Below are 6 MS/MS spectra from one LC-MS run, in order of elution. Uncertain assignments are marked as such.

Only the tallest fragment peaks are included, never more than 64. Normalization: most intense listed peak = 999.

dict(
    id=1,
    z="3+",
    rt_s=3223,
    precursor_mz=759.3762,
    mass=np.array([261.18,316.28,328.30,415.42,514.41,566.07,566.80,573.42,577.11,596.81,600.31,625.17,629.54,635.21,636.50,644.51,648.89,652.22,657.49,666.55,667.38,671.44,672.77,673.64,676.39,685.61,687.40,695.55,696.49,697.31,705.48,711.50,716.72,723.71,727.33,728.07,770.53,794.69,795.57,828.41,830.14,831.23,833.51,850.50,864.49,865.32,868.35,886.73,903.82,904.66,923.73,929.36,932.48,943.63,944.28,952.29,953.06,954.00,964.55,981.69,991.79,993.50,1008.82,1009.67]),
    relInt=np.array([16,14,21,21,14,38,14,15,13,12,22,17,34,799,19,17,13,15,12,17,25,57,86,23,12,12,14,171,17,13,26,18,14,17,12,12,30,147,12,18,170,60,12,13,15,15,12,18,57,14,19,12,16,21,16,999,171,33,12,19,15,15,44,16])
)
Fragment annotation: y9++ 566.07 | b5-H2O 600.31 | y17+++ 635.21 | b6-H2O 671.44 | y18+++ 672.77 | y12++ 695.55 | b7-H2O 770.53 | y14++ 794.69 | y15++ 830.14 | y16++ 903.82 | y17++ 952.29 | y18++ 1008.82
Suggested sequence: EMIPFAVVGSDHEYQVNGKR - 99%

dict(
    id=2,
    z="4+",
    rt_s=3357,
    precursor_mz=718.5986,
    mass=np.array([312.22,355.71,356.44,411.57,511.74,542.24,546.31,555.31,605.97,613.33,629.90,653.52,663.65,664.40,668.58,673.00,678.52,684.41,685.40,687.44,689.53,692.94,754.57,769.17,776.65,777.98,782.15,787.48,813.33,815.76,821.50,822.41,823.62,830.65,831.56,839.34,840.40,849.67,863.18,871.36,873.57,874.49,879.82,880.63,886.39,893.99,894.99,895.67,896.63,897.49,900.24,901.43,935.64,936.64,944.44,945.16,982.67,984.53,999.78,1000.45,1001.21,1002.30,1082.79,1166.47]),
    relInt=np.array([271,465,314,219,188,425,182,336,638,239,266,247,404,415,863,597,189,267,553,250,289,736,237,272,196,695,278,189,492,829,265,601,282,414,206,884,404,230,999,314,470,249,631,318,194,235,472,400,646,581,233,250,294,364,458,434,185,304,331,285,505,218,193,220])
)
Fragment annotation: y2 312.22 | y4 542.24 | y5 613.33 | y20+++ 777.98 | y21+++ 815.76 | y14-H2O++ 821.50 | b16++ 822.41 | y14++ 830.65 | y22+++ 839.34 | b9 871.36 | y7 873.57 | y7 isotope 874.49 | b17++ 879.82 | y15++ 894.99 | y24+++ 896.63 | y16-H2O++ or b18++ 935.64 | y16++ 944.44 | b10 984.53 | b19++ 999.78 | y17++ or y8 1001.21 | y20++ 1166.47
Suggested sequence: SPTAALNESLVECPKCNIQYPATEHR - 90%

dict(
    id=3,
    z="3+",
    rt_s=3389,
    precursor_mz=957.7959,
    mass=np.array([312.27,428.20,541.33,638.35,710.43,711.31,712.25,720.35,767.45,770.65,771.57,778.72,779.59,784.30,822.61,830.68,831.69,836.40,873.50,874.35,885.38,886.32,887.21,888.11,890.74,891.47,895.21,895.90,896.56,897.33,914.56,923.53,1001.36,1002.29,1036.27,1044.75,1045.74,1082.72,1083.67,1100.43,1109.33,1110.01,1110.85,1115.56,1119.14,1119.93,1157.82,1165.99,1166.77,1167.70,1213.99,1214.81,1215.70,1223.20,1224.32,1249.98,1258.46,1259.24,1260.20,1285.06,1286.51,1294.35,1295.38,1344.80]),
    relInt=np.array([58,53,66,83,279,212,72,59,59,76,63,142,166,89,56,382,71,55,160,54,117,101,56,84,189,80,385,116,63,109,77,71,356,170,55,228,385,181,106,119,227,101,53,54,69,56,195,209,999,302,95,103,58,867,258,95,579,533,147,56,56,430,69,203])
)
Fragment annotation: y2 312.27 | b5 428.20 | b6 541.33 | b7-NH3 638.35 | y6 710.43 | b8-NH3 767.45 | b8 784.30 | b16++ 822.61 | y14++ 830.68 | y7 873.50 | y7 isotope 874.35 | y15++ 895.21 | y24+++ 896.56 | y8 or y17++ 1001.36 | y18++ 1044.75 | y19++ 1109.33 | b22++ or y20++ 1165.99 | y22++ 1258.46
Suggested sequence: SPTAALNESLVECPKCNIQYPATEHR - 90%

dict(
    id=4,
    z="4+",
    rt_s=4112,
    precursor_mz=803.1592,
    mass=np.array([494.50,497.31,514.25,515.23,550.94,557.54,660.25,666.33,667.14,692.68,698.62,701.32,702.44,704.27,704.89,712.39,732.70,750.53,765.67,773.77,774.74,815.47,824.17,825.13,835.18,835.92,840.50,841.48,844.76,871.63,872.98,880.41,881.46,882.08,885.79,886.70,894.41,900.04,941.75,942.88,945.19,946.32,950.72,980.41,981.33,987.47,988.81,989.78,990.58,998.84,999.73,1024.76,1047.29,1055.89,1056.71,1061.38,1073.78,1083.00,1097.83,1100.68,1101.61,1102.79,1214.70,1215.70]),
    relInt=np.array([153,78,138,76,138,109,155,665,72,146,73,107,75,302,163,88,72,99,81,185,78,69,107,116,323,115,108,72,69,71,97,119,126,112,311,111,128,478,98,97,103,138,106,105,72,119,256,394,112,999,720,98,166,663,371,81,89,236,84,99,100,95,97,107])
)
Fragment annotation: b8++ 494.50 | b4-NH3 497.31 | b4 514.25 | b9++ 550.94 | y18+++ 666.33 | y19+++ 704.27 | b6 712.39 | y6 750.53 | y15++ 835.18 | b7 840.50 | b7 isotope 841.48 | y16++ 885.79 | b8 987.47 | y18++ 998.84 | y19++ 1055.89 | b9 1100.68 | b10 1214.70
Suggested sequence: [Acetyl]-SKQQPTQFINPETPGYVGFANLPNQVHR - 85%

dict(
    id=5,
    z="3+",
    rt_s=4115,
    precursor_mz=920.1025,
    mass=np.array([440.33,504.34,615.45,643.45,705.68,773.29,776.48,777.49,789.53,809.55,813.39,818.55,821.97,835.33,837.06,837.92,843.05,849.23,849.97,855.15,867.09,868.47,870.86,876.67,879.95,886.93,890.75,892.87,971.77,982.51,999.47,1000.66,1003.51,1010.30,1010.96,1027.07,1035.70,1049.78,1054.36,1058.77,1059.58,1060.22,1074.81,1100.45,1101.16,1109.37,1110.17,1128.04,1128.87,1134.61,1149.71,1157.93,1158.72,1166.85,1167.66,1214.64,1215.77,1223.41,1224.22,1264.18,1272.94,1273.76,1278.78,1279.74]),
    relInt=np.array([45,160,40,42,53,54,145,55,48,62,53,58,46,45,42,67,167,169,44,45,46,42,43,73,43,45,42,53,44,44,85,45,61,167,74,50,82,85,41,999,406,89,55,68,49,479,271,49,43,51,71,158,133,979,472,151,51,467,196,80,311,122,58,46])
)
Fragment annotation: y4 504.34 | b6 643.45 | y6 818.55 | y13++ 821.97 | y22-H2O+++ or y22-NH3+++ 843.05 | y17++ 1010.30 | y8 1035.70 | y18-H2O++ or y18-NH3++ 1049.78 | y18++ 1058.77 | y19++ 1109.37 | b20++ 1128.04 | y20-H2O++ or y20-NH3++ 1157.93 | y20++ 1166.85 | y21++ 1223.41 | y22++ 1272.94
Suggested sequence: LTVIDTPGFGDHINNENCWQPIM[+15.9949]K - 90%

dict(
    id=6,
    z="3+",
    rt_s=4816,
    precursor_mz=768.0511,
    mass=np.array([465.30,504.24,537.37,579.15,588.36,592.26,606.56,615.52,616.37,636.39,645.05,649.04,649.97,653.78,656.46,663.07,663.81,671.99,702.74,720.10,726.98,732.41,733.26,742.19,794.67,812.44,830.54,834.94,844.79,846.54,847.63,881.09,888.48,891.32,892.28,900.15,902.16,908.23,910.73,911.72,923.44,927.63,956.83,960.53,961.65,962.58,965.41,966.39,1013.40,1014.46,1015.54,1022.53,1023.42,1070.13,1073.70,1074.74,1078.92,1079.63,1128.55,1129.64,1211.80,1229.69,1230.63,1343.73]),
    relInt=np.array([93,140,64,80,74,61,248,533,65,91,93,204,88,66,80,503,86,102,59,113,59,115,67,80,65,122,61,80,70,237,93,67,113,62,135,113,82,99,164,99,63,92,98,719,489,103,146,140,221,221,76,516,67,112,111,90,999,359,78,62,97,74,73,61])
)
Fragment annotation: b12-H2O++ or y11-H2O++ 606.56 | y11++ or b12++ 615.52 | y6-H2O 656.46 | b13-H2O++ 663.07 | b8-H2O 812.44 | b8 830.54 | y9 960.53 | y9 isotope 961.65 | y10 1073.70 | y10 isotope 1074.74 | y11-H2O or b12-H2O 1211.80 | y13 1343.73
Suggested sequence: ATVDMLQAEGGRIAQSAELADR - 35% / NQSSRHLSIGSLNSATPEEFK - 20%

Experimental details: Origin (species): Homo sapiens. Recorded for this sample: material: cancer cells. Cleavage enzyme: trypsin. Measured on LTQ Orbitrap Velos (CID). Low-resolution MS/MS; allow 0.5 m/z on fragment masses.